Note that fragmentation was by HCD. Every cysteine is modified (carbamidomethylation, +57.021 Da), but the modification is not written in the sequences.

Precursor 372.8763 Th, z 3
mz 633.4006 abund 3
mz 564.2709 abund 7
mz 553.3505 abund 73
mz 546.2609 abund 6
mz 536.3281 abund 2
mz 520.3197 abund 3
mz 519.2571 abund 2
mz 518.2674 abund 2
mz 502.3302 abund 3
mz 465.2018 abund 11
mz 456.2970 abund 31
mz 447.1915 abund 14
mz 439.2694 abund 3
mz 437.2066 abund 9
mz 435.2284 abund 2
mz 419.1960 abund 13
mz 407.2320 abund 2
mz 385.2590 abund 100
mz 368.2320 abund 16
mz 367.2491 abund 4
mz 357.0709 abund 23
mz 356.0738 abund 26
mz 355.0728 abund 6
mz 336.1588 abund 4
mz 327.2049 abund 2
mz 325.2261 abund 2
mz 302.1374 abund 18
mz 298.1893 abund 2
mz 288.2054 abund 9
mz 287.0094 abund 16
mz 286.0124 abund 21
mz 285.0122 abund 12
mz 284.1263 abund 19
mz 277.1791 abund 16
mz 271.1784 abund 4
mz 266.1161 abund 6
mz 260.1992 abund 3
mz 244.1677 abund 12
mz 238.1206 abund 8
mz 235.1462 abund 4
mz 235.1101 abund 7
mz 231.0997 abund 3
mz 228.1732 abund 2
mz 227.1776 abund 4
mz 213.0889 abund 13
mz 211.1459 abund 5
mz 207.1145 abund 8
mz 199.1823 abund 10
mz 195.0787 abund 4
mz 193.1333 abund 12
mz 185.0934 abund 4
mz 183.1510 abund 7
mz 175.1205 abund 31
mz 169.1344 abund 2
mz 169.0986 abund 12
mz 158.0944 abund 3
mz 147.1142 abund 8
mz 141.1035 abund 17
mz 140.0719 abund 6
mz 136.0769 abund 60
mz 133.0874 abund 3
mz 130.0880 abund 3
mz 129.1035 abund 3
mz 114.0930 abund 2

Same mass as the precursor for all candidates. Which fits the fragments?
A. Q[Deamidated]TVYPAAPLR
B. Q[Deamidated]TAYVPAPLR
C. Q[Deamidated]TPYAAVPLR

B. How many b and y ions match? 6 for A, 11 for B and 5 for C.

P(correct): 99%
Interpreted peaks: 136.0769 immonium Y; 141.1035 internal-PA-CO; 158.0944 y1-NH3; 169.0986 internal-PA; 175.1205 y1; 183.1510 internal-PL-CO; 193.1333 y3++; 207.1145 internal-AY-CO; 211.1459 internal-PL; 213.0889 b2-H2O; 231.0997 b2; 235.1101 internal-AY; 271.1784 y2-NH3; 277.1791 y5++; 284.1263 b3-H2O; 288.2054 y2; 302.1374 b3; 336.1588 internal-TAY; 367.2491 y3-H2O; 368.2320 y3-NH3; 385.2590 y3; 435.2284 internal-TAYV; 437.2066 a4; 439.2694 y4-NH3; 447.1915 b4-H2O; 456.2970 y4; 465.2018 b4; 536.3281 y5-NH3; 546.2609 b5-H2O; 553.3505 y5; 564.2709 b5